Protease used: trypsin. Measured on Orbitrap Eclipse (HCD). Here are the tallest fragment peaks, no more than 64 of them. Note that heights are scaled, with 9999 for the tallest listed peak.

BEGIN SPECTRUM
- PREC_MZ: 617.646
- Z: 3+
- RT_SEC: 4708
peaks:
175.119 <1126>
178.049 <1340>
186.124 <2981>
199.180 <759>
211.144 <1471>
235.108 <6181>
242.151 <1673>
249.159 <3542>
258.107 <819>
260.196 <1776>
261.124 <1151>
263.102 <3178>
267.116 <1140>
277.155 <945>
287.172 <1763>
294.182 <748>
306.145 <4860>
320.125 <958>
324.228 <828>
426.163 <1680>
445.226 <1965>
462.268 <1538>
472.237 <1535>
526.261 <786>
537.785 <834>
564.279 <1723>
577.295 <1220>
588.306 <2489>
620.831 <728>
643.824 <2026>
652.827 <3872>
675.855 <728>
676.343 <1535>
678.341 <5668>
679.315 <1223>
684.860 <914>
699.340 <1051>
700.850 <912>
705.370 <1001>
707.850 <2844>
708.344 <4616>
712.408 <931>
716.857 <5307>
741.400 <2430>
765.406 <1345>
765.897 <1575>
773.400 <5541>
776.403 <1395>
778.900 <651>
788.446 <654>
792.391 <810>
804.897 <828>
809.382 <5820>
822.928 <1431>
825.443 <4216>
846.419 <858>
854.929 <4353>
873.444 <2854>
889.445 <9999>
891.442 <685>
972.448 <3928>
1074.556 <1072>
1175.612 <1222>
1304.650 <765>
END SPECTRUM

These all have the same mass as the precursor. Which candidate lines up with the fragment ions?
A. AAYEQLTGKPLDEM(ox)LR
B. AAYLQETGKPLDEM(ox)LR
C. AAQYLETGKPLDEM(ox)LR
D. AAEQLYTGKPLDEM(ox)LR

Answer: B
Number of matched b and y ions: 14 for A, 16 for B, 14 for C and 12 for D.

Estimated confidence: very strong
Labelled peaks: y1 175.119; internal-GK 186.124; internal-PL 211.144; internal-AY 235.108; internal-LQ 242.151; internal-YL-28 249.159; internal-QE 258.107; internal-YL 277.155; internal-TGK 287.172; b3 306.145; y7^2+ 445.226; internal-LQET 472.237; y9^2+ 537.785; y4 564.279; y10^2+ 588.306; y11-64^2+ 620.831; y11-18^2+ 643.824; y11^2+ 652.827; y5 679.315; y12-64^2+ 684.860; y12-18^2+ 707.850; y12-17^2+ 708.344; y12^2+ 716.857; y13-64^2+ 741.400; y13^2+ 773.400; y6 792.391; y14-64^2+ 822.928; y7-64 825.443; y14-17^2+ 846.419; y14^2+ 854.929; y7 889.445; y9 1074.556; y10 1175.612; y11 1304.650
Looks chimeric with: DFYMTDSISR, 2+, precursor 617.77. Ions: b2 263.102; b3 426.163; y4 462.268; y5 577.295; y6 678.341; y7 809.382; y8 972.448